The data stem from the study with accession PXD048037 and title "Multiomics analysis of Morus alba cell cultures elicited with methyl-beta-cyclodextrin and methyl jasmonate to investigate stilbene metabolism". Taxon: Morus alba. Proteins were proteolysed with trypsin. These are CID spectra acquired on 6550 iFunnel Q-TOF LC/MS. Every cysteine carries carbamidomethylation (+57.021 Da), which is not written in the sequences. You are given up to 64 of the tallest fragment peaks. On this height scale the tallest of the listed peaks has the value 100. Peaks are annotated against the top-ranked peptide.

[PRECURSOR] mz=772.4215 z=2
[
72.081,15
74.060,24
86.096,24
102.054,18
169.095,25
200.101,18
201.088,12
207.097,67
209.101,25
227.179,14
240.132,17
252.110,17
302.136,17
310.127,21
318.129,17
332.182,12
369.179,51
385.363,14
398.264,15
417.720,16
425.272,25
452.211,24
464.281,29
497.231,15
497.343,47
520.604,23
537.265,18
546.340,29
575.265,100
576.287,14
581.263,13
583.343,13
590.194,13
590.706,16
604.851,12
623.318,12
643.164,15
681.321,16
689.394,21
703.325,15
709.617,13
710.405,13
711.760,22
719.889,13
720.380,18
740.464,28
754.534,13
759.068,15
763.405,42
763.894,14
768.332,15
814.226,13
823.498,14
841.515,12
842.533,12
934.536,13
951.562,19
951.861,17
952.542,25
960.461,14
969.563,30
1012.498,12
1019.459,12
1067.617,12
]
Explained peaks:
72.081 → Imm-V
74.060 → Imm-T
86.096 → Imm-L/I
102.054 → Imm-E
207.097 → y2
240.132 → int PAA
302.136 → int AET
318.129 → y3-H2O
369.179 → int PAAE
497.343 → b4
575.265 → y6
604.851 → b12 2+
703.325 → y7
740.464 → b7
763.405 → prec-H2O 2+
823.498 → b8-H2O
841.515 → b8
951.562 → b9-H2O
952.542 → b9-NH3
960.461 → y10
969.563 → b9
Top candidate: LLVK(+43.01)SGVTQPAAETS
Certainty: 90%
Mods: carbamylation on K4; Calculated mass: 1542.8253 Da; Error: +2.0 ppm; Observed mass: 1542.828 Da; Residues the ladder does not order: L1-K4, G6-V7, P10-A12, T14-S15